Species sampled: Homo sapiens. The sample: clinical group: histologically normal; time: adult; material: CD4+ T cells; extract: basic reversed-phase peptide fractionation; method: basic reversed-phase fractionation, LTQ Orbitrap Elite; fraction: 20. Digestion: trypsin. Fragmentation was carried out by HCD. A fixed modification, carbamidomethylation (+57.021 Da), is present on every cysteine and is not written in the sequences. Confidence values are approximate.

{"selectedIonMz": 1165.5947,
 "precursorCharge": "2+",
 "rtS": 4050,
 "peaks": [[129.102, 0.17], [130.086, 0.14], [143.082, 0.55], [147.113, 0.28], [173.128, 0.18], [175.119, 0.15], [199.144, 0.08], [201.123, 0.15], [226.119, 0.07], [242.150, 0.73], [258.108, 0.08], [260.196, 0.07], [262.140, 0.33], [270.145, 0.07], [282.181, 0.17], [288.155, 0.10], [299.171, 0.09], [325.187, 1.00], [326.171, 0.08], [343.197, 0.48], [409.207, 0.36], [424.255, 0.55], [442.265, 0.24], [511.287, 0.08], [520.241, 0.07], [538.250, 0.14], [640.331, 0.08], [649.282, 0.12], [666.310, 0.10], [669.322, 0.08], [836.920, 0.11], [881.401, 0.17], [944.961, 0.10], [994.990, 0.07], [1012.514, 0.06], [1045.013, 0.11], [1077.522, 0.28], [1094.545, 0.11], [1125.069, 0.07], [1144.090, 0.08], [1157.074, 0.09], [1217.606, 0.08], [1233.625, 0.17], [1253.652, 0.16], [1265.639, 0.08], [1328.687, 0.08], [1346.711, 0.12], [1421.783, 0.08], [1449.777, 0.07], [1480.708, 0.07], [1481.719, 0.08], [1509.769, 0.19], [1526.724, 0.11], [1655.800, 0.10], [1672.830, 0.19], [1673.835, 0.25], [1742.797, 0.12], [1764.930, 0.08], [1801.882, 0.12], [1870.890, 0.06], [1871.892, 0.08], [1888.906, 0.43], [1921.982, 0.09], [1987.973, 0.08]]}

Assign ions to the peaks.
* 147.113 = y1
* 262.140 = y2
* 409.207 = y3
* 538.250 = y4
* 666.310 = y5
* 881.401 = y7
* 1077.522 = y9
* 1233.625 = y10
* 1346.711 = y11
* 1509.769 = y12
* 1672.830 = y13
* 836.920 = y13^2
* 1801.882 = y14
* 1888.906 = y15
* 944.961 = y15^2
* 1987.973 = y16
* 1045.013 = y17^2
* 1094.545 = y18^2
* 143.082 = b1
* 242.150 = b2
* 343.197 = b3
* 442.265 = b4
* 1253.652 = b10
* 1449.777 = b12
* 129.102 = y1-H2O
* 130.086 = y1-NH3
* 520.241 = y4-H2O
* 649.282 = y5-NH3
* 1328.687 = y11-H2O
* 1655.800 = y13-NH3
* 1870.890 = y15-H2O
* 1871.892 = y15-NH3
* 325.187 = b3-H2O
* 424.255 = b4-H2O
* 511.287 = b5-H2O
* 640.331 = b6-H2O
* 1421.783 = a12
* 1157.074 = p-NH3^2
* 173.128 = internal VT-CO
* 201.123 = internal VT
* 258.108 = internal QE
* 270.145 = internal TVS-H2O
* 288.155 = internal TVS
* 669.322 = internal PVSQQE
* 1673.835 = y13 M+1

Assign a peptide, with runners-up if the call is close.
{"(carb)-VVTVSEYYLRPVSQQEFDK": 0.90}

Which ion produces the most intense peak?
Ion b3-H2O is the peak at m/z 325.187: the first 3 residues (VVT), charge 1+ after loss of water.